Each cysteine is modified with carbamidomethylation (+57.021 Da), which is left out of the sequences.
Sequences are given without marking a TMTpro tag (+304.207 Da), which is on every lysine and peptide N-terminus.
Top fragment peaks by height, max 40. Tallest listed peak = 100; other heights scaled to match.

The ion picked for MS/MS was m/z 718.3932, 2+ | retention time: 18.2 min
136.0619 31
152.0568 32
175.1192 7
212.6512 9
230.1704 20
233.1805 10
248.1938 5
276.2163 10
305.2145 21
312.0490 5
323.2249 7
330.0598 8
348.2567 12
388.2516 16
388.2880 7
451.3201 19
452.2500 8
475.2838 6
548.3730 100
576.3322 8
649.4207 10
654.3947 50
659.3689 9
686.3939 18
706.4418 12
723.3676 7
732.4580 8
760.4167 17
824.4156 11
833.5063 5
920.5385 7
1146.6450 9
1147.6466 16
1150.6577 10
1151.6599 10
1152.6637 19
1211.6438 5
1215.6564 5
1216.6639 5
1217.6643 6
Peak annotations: y1 +K at 451.3201, y2 +P at 548.3730, y3 +T at 649.4207, b1 +M[Oxidation] at 452.2500, y4-CH4SO at 732.4580, y5-CH4SO at 833.5063, y6-CH4SO at 920.5385, b2-CH4SO at 475.2838, b3-CH4SO at 576.3322, b4-CH4SO at 723.3676, b5-CH4SO at 824.4156, precursor-CH4SO++ at 686.3939, cleaved tag at 305.2145
Ranking:
* M[Oxidation]STM[Oxidation]TPK: almost certain, 99%
Theoretical neutral mass: 1434.7708 Da
Precursor error: +0.8 ppm
Bonds covered: 4 of 6
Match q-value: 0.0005
Source protein: Transmembrane emp24 domain-containing protein 2 (Tmed2, Q9R0Q3)
Position in protein: 98-104
Species: Mus musculus
Observed mass: 1434.772 Da
Residues whose order the peaks leave open: S2-M4

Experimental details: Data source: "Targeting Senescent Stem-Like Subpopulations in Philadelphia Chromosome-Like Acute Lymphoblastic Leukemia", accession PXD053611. The sample was prepared from Mus musculus. Experimental condition: run type: fraction series; material: leukemia cells from xenograft; health: CRLF2-rearranged Ph-like B-cell acute lymphoblastic leukemia; treatment: ruxolitinib in vivo; extract: TiO2 phosphopeptide enrichment; mixed channels: ruxolitinib 0, 3, 7, 28, 56 days in two xenograft models; fraction: 10. Proteolytic enzyme: trypsin. Instrument: Q Exactive HF; fragmentation: HCD.